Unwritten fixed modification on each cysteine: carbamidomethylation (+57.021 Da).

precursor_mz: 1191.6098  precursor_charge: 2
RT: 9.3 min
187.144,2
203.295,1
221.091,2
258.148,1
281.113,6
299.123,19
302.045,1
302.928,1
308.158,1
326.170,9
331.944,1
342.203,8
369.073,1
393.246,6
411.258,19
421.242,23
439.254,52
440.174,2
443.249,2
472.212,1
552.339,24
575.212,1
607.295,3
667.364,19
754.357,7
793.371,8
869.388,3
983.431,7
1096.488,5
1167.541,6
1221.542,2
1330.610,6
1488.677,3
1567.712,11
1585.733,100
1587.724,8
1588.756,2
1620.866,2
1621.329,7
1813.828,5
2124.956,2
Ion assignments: 258.148 y2-H2O | 326.170 b3-NH3 | 342.203 int IID | 439.254 b4-NH3 | 443.249 int TIID | 552.339 b5-NH3 | 607.295 y5 | 667.364 b6-NH3 | 754.357 y6 | 793.371 y14²⁺ | 869.388 y7 | 983.431 y8 | 1167.541 y10 | 1330.610 y11 | 1488.677 y13 | 1567.712 y14-H2O | 1585.733 y14 | 1813.828 y16
Plausible peptides:
- QITIIDLPGTYALNDFTTEEK (fairly confident)
PTMs: none
Theoretical neutral mass: 2381.2002 Da
Mass error: +2.0 ppm
From protein: Fe(2+) transporter FeoB (feoB, O25396)
Measured neutral mass: 2381.205 Da

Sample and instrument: The sample: organism: Helicobacter pylori. Proteins were subjected to digestion with trypsin.